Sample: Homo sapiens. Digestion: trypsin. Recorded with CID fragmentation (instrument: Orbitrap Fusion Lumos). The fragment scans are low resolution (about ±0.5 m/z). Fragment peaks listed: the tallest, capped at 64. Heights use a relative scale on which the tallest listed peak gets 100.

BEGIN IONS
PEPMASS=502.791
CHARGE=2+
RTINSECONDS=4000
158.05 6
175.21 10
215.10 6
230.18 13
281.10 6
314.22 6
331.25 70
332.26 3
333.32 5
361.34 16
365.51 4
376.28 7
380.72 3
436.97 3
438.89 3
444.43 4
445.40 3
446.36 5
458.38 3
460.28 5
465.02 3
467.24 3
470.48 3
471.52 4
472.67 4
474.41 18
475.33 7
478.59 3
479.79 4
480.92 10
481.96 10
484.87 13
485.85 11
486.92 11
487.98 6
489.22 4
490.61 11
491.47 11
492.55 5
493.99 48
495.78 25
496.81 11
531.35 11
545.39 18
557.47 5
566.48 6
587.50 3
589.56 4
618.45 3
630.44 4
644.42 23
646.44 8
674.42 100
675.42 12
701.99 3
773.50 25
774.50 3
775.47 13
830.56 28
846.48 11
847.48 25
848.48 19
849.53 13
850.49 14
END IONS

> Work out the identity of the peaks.
175.21  y1
331.25  y3
460.28  y4
531.35  y5
644.42  y6
361.34  b1
474.41  b2
545.39  b3
674.42  b4
773.50  b5
830.56  b6
158.05  y1-NH3
215.10  y2-NH3
333.32  a1
446.36  a2
646.44  a4
493.99  parent-H2O(2+)
475.33  b2 M+1
675.42  b4 M+1
774.50  b5 M+1

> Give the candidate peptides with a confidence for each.
(+229.16)-MLAEVGR
Assignment confidence: 99%

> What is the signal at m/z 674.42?
Peak m/z 674.42 -> b4: the first 4 residues (MLAE), charge 1+.

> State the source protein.
eEF1A lysine and N-terminal methyltransferase (METTL13, Q8N6R0), residues 142 to 148.

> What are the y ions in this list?
y1, y3, y4, y5 and y6.

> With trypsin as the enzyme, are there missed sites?
No missed sites.